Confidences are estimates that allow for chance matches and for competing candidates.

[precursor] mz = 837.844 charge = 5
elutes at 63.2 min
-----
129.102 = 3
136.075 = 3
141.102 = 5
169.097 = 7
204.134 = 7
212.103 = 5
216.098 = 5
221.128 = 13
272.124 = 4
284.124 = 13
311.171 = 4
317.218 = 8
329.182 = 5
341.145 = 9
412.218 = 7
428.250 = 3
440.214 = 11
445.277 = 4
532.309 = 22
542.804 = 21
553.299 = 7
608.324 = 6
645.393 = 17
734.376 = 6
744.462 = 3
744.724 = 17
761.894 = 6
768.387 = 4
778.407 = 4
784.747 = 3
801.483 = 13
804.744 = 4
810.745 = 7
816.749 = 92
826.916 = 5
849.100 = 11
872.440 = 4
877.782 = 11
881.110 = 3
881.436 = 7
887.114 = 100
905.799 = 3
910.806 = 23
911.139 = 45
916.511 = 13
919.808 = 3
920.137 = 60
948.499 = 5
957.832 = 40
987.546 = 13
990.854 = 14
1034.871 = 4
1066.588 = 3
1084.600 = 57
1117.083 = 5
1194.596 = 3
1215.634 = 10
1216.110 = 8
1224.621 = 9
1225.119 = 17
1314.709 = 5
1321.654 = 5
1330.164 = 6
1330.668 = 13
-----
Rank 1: TFNEFFVRPLRDEVRPIDTDPNVLVMPADGVISQLGK
Confidence: 98%
Modifications: none; Chemical formula: C188H298N50O56S; Monoisotopic mass: 4184.1728 Da; Matched intensity: 82%; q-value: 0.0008; Order taken from the database: T1-D12, E13-D18, G36-K37
Assignments: 204.134 = y2; 317.218 = y3; 445.277 = y4; 532.309 = y5; 645.393 = y6; 744.462 = y7; 801.483 = y8; 916.511 = y9; 987.546 = y10; 1084.600 = y11; 542.804 = y11²⁺; 1215.634 = y12; 608.324 = y12²⁺; 1314.709 = y13; 761.894 = b12²⁺; 744.724 = b18³⁺; 778.407 = b19³⁺; 1224.621 = b20²⁺; 816.749 = b20³⁺; 849.100 = b21³⁺; 1330.164 = b22²⁺; 887.114 = b22³⁺; 920.137 = b23³⁺; 957.832 = b24³⁺; 990.854 = b25³⁺; 129.102 = y1-H2O; 428.250 = y4-NH3; 1066.588 = y11-H2O; 1216.110 = b20-NH3²⁺; 1321.654 = b22-NH3²⁺; 221.128 = a2; 141.102 = internal PA-CO; 169.097 = internal PA; 212.103 = internal PN; 216.098 = internal SQ; 272.124 = internal DGV; 284.124 = internal PAD; 311.171 = internal PNV; 329.182 = internal ISQ; 341.145 = internal PADG; 440.214 = internal PADGV; 553.299 = internal PADGVI; 1225.119 = b20²⁺ 13C; 1330.668 = b22²⁺ 13C

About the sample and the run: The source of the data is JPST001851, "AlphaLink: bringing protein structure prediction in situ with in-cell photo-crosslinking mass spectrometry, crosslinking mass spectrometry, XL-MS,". This one is from Escherichia coli. Experimental condition: run type: fraction series; strain: K12; material: cells; treatment: photo-leucine labelling and in-cell UV crosslinking; dose: 0.75 mM photo-leucine; time: 22 h growth; medium: M9 minimal medium with 0.2% glucose; extract: membrane fraction, crosslinked peptides enriched by SCX and SEC; fraction: SCX20_SEC6. Digestion of the proteins employed trypsin. Acquired on Orbitrap Fusion Lumos.